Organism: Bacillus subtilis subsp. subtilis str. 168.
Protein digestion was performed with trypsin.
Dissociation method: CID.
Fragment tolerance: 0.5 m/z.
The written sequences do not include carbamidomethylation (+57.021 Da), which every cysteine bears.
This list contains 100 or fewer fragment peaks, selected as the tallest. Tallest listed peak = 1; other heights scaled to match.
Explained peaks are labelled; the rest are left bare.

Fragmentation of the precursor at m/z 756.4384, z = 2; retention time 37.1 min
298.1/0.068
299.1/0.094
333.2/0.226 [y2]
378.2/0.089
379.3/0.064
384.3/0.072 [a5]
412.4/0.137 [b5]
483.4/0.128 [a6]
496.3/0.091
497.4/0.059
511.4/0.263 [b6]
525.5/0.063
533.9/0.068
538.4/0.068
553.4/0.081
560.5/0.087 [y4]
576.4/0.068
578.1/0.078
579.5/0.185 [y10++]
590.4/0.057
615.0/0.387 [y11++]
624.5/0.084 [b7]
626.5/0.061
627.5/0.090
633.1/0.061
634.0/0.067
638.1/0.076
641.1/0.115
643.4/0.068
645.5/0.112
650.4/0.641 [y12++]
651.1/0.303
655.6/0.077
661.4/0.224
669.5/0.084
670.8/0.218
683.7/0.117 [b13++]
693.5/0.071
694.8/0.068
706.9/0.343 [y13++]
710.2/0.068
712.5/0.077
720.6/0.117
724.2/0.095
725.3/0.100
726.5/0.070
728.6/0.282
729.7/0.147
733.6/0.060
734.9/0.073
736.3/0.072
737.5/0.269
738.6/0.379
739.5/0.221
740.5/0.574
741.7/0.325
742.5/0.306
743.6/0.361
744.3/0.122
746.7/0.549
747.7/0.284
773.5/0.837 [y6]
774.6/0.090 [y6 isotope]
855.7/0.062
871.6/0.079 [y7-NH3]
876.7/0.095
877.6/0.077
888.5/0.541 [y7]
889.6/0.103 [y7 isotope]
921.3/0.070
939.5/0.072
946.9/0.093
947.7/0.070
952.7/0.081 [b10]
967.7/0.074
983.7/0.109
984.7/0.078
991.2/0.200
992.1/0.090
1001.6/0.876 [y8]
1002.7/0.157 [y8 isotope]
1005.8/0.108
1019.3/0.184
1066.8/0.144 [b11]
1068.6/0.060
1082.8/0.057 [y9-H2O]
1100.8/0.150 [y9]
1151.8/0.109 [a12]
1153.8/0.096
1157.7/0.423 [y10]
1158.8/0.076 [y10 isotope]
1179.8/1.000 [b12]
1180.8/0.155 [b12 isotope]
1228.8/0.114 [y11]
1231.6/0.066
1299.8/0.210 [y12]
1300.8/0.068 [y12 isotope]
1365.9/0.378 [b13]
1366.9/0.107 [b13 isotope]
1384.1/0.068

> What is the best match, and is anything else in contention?
1. VLAAGVIDGRNIWK, confident, 99%

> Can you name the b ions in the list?
b5, b6, b7, b10, b11, b12 and b13.

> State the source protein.
5-methyltetrahydropteroyltriglutamate--homocysteine methyltransferase (metE, P80877), residues 283 to 296.

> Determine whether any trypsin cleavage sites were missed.
Missed cleavage count: 1; located after R10.

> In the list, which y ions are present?
y2, y4, y6, y7, y8, y9, y10, y11, y12 and y13.